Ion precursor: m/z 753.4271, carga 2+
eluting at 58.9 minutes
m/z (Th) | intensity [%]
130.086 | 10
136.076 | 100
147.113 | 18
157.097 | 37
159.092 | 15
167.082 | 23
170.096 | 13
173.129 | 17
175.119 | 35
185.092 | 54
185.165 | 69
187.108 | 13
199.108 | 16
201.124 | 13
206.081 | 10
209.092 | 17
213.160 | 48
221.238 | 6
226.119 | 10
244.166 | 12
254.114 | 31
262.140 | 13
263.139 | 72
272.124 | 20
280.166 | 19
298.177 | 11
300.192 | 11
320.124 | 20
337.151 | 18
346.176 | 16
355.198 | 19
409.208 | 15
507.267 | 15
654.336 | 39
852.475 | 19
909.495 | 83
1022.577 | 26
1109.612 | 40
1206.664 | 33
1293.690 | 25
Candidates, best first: {"LVSPSLGVVFFNAR": "near certain"}
Modified residues: none | Chemical formula: C71H112N18O18 | Calculated monoisotopic mass: 1504.8402 Da | Mass error: -0.4 ppm | Bond coverage: 9 of 13 | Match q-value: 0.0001 | Taxon: Equus caballus | Order taken from the database: L1-V2, F11-A13
Explained peaks:
ion	m/z
int. GV	157.097
int. SP-H2O	167.082
int. SL-CO	173.129
y1	175.119
int. SP	185.092
a2	185.165
int. VS	187.108
int. SL	201.124
b2	213.160
int. SPS-H2O	254.114
int. SPS	272.124
int. PSL-H2O	280.166
int. PSL	298.177
b3	300.192
int. PSLG	355.198
y4	507.267
y5	654.336
y7	852.475
y8	909.495
y9	1022.577
y10	1109.612
y11	1206.664
y12	1293.690

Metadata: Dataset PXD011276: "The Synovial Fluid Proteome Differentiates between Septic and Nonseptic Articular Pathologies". Species sampled: Equus caballus. The sample: material: synovial fluid; health: healthy; collection: post mortem, abattoir; extract: ProteoMiner low-abundance protein enrichment, on-bead tryptic digest. enzyme=trypsin. Acquisition instrument: Q Exactive.